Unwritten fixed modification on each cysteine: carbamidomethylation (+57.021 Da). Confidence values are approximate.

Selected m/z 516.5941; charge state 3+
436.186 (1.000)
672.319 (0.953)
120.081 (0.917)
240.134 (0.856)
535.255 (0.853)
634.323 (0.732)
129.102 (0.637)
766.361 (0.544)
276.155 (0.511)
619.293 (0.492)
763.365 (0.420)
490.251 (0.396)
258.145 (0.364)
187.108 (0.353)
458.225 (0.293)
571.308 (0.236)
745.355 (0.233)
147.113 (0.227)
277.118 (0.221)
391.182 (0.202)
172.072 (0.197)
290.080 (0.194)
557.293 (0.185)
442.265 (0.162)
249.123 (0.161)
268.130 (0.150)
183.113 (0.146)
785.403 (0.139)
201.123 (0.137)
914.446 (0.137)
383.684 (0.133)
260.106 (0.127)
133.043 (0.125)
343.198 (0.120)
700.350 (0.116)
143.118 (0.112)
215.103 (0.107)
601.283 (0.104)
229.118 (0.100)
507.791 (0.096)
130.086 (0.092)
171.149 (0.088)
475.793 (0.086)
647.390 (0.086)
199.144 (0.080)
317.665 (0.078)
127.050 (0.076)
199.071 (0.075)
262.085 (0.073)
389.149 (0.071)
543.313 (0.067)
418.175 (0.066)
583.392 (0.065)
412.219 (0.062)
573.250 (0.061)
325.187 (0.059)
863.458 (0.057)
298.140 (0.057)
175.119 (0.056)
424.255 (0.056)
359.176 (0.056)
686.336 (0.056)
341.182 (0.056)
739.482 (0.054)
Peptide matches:
- DVKVDDIEVVCEK [0.99]
Modified residues: only the fixed ones
Elemental formula: C65H110N16O25S
Explained intensity: 61%
Bonds covered: 11 of 12
Protein match: Pyruvate flavodoxin/ferredoxin oxidoreductase domain protein (Cthe_2392, A3DI15)
Protein's organism: Acetivibrio thermocellus
Residues the ladder does not order: D1-V2
Peak identities: 147.113 y1; 276.155 y2; 436.186 y3; 535.255 y4; 268.130 y4++; 634.323 y5; 317.665 y5++; 763.365 y6; 215.103 b2; 343.198 b3; 442.265 b4; 557.293 b5; 672.319 b6; 785.403 b7; 914.446 b8; 129.102 y1-H2O; 130.086 y1-NH3; 258.145 y2-H2O; 418.175 y3-H2O; 745.355 y6-H2O; 325.187 b3-H2O; 424.255 b4-H2O; 187.108 a2; 171.149 internal-VV-CO; 199.144 internal-VV; 201.123 internal-DI-CO; 229.118 internal-DI; 260.106 internal-VC; 262.085 internal-CE-CO; 290.080 internal-CE; 359.176 internal-VVC; 389.149 internal-VCE; 458.225 internal-KVDD; 133.043 immonium C(cam)

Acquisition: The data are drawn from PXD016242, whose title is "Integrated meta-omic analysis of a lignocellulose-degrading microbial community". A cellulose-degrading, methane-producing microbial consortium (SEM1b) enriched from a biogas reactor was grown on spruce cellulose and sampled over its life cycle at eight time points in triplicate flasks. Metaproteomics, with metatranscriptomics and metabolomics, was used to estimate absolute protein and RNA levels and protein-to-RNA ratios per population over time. Sample details: organism: SEM1b microbial consortium (Ruminiclostridium thermocellum, Coprothermobacter proteolyticus, Methanothermobacter thermautotrophicus and others); material: cells from culture; medium: spruce cellulose medium; time: 23 h. The proteins underwent trypsin digestion. Mass spectrometer Q Exactive, fragmentation HCD.